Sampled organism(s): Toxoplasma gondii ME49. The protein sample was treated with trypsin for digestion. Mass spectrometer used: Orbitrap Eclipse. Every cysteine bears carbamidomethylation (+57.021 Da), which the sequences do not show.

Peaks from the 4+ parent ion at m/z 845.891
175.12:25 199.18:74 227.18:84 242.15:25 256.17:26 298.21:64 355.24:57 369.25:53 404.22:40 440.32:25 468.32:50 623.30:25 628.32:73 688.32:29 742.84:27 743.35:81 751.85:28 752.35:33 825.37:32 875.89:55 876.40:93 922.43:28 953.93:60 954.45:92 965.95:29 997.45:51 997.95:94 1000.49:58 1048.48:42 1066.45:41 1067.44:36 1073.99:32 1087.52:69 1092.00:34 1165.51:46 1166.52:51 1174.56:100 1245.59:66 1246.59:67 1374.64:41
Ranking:
1. LLAAVQGGEDASSSTSGVTM[Oxidation]QEASSGVTDSHTQR [0.99]
Elemental formula: C134H222N42O58S | Intensity explained: 77% | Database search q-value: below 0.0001 | Protein's organism: Toxoplasma gondii
Marked peaks:
175.12 25 y1
199.18 74 a2
227.18 84 b2
242.15 25 int AAV
256.17 26 int LAA
298.21 64 b3
355.24 57 int LAAV
369.25 53 b4
404.22 40 y3
440.32 25 a5
468.32 50 b5
623.30 25 y12^2
628.32 73 y5
688.32 29 unknown
742.84 27 y14-H2O^2
743.35 81 y6
751.85 28 y14^2
752.35 33 y14^2 M+1
825.37 32 y15^2
875.89 55 y16^2
876.40 93 y16^2 M+1
922.43 28 unknown
953.93 60 y18^2
954.45 92 unknown
965.95 29 unknown
997.45 51 y19^2
997.95 94 y19^2 M+1
1000.49 58 y9
1048.48 42 unknown
1066.45 41 unknown
1067.44 36 unknown
1073.99 32 unknown
1087.52 69 y10
1092.00 34 unknown
1165.51 46 unknown
1166.52 51 unknown
1174.56 100 y11
1245.59 66 y12
1246.59 67 y12 M+1
1374.64 41 y13